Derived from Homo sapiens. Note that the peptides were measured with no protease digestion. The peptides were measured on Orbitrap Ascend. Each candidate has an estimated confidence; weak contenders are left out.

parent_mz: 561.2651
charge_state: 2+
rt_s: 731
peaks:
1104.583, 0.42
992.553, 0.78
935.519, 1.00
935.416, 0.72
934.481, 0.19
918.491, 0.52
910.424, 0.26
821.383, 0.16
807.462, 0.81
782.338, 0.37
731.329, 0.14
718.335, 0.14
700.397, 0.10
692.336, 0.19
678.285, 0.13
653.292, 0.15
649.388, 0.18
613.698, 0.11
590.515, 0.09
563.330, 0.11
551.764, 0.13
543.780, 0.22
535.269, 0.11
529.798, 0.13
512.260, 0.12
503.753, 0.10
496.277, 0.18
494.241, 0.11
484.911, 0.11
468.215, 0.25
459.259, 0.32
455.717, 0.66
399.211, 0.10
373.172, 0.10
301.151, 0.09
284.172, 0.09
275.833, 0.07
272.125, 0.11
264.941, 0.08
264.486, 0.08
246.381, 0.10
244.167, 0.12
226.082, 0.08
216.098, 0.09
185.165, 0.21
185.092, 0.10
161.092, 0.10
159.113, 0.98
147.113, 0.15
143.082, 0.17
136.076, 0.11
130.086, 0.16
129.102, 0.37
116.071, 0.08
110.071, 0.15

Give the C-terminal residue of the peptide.
Lysine, K.

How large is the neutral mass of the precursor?
1120.516 Da, calculated as (m/z − 1.00728) × 2.

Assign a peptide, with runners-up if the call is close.
1) SVNEGSTYHK - 0.99

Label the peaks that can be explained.
110.07  imm(H)
129.10  y1-H2O
130.09  y1-NH3
136.08  imm(Y)
147.11  y1
159.11  a2
284.17  y2
301.15  b3
468.22  y8++
692.34  y6
821.38  y7
935.42  y8

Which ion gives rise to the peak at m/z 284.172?
The identity of the m/z 284.172 peak is y2: the last 2 residues (HK), charge 1+.

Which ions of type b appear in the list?
b3.

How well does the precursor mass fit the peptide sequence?
Computed m/z 561.2647, giving +0.7 ppm error.